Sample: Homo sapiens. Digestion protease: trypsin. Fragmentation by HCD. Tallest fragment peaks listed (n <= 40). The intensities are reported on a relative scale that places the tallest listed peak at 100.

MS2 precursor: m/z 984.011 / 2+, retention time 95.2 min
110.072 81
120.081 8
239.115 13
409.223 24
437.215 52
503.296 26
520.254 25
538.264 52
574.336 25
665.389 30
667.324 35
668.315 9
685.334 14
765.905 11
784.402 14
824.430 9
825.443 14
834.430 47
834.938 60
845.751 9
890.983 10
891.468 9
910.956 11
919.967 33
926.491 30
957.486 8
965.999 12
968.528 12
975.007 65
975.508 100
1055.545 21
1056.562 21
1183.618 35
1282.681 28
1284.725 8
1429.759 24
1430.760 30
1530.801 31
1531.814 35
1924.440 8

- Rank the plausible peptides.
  {"N(+0.98)AIHTFVQSGSHLAAREK": "99%"}

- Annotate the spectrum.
  503.296 (y(4)) | 574.336 (y(5)) | 968.528 (y(9)) | 1055.545 (y(10)) | 1183.618 (y(11)) | 1282.681 (y(12)) | 1429.759 (y(13)) | 1530.801 (y(14)) | 765.905 (y(14)++) | 834.430 (y(15)++) | 890.983 (y(16)++) | 926.491 (y(17)++) | 437.215 (b(4)) | 538.264 (b(5)) | 685.334 (b(6)) | 784.402 (b(7)) | 910.956 (b(17)++) | 825.443 (y(15)-H2O++) | 520.254 (b(5)-H2O) | 667.324 (b(6)-H2O) | 668.315 (b(6)-NH3) | 409.223 (a(4)) | 975.007 (precursor-H2O++) | 975.508 (precursor-NH3++) | 239.115 (internal HT) | 110.072 (imm. H) | 120.081 (imm. F) | 834.938 (y(15)++ M+1) | 1430.760 (y(13) M+1) | 1531.814 (y(14) M+1)

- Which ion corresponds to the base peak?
  m/z 975.508 = precursor-NH3++; the whole peptide after loss of ammonia.

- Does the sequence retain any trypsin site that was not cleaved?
  The missed-cleavage count is 1, with no cut after R16.

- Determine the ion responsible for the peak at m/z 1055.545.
  Identity of m/z 1055.545: y(10) - the last 10 residues (SGSHLAAREK), charge 1+.

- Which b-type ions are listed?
  b4, b5, b6, b7 and b17.